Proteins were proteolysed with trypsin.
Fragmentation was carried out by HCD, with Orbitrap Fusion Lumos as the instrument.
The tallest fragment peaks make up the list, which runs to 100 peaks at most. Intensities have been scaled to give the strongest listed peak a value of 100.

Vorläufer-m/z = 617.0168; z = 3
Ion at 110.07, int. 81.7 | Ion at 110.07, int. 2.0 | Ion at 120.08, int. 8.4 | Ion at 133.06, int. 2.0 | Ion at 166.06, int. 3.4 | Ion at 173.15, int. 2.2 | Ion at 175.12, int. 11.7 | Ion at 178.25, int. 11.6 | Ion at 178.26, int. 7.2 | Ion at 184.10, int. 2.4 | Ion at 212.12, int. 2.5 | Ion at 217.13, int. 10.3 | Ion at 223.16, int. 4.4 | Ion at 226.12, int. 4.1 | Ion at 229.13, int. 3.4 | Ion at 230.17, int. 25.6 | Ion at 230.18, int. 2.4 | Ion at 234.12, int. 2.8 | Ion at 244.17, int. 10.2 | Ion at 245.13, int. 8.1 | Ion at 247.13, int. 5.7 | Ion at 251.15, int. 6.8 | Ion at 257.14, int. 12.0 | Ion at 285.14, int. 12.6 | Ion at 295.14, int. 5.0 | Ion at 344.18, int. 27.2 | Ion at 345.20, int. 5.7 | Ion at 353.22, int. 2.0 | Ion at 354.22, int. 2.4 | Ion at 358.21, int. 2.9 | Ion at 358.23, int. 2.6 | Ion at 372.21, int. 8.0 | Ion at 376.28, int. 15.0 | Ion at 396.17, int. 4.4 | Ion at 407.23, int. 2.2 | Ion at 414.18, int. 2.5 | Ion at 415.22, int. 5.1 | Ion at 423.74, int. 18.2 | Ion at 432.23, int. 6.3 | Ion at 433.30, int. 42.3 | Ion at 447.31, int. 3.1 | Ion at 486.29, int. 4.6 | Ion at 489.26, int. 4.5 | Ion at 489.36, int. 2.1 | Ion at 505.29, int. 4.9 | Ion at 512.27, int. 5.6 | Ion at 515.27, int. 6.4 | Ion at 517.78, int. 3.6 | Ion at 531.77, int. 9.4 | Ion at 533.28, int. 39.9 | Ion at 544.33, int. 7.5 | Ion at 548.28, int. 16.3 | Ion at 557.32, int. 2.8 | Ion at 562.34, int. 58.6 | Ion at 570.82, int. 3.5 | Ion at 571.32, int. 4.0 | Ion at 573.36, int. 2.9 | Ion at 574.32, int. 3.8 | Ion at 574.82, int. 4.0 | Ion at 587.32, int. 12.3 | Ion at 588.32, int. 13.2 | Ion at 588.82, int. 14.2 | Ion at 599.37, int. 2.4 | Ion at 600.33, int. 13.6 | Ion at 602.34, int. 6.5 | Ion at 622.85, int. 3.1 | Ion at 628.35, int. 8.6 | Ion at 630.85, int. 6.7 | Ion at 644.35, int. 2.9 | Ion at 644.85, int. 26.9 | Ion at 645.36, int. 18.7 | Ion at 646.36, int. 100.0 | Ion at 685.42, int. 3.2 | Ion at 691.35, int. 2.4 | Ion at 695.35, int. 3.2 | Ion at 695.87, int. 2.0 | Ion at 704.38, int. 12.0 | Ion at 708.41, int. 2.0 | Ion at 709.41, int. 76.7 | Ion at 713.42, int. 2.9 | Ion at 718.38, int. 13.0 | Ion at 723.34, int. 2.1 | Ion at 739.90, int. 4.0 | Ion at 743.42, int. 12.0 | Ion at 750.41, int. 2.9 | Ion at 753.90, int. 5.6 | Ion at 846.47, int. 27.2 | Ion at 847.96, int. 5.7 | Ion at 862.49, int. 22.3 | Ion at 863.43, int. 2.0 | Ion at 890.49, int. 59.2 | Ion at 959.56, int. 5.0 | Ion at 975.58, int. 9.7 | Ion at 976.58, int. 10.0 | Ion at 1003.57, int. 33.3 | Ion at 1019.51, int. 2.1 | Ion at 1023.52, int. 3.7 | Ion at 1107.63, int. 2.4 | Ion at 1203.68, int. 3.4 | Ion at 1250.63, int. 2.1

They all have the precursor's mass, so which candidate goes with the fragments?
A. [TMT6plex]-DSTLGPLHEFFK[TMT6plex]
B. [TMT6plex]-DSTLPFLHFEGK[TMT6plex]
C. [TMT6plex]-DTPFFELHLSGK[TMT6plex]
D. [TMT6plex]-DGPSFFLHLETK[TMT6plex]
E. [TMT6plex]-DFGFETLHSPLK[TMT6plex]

Final answer: B, [TMT6plex]-DSTLPFLHFEGK[TMT6plex].

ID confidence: very strong, 99%
Annotation: b4 646.36; imm(H) 110.07; y4 709.41; b6 890.49; y3 562.34; y2 433.30; b3 533.28; b7 1003.57; y5 846.47; whole tag 230.17; a6 862.49; y5^2 423.74; y1 376.28; HF internal 285.14; b5 743.42; HF-28 internal 257.14; PF-28 internal 217.13; a7 13C 976.58; a7 975.58; b4-18 628.35; imm(F) 120.08; PF internal 245.13; y3-18 544.33; LH internal 251.15; y8^2 602.34; b3-18 515.27; b2 432.23; b1 345.20; y5-17^2 415.22; y6 959.56; a3 505.29; HFE-18 internal 396.17; LH-28 internal 223.16; b8^2 13C 571.32; b8^2 570.82; y8 1203.68; b9^2 644.35; LPF internal 358.21; HFE internal 414.18